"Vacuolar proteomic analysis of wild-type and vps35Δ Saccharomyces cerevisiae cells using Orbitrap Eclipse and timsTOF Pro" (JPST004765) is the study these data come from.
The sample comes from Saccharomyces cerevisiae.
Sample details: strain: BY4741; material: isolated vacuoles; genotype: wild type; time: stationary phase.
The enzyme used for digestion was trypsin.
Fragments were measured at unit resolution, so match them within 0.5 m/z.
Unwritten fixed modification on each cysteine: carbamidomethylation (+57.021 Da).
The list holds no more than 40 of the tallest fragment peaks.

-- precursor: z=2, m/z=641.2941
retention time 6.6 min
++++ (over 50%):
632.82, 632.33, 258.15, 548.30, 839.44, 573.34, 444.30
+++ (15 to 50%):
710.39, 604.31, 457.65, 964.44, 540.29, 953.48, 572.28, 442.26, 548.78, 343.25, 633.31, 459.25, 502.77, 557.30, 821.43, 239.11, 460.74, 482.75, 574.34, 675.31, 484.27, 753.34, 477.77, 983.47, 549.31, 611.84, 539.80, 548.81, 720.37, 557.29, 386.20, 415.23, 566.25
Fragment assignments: 632.33 precursor-H2O++ | 258.15 b3+ | 548.30 y10++ | 839.44 y7+ | 573.34 y5+ | 444.30 y4+ | 710.39 y6+ | 953.48 y8+ | 572.28 b6+ | 343.25 y3+ | 415.23 a5+
Likeliest peptide: GEAANEHETAPR (99%)
Formula: C51H80N18O21
Error: -0.7 ppm
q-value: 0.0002
Protein: Long-chain-fatty-acid--CoA ligase 4 (FAA4, P47912)
Taxon: Saccharomyces cerevisiae
Measured neutral mass: 1280.574 Da
Termini: one end was not made by the enzyme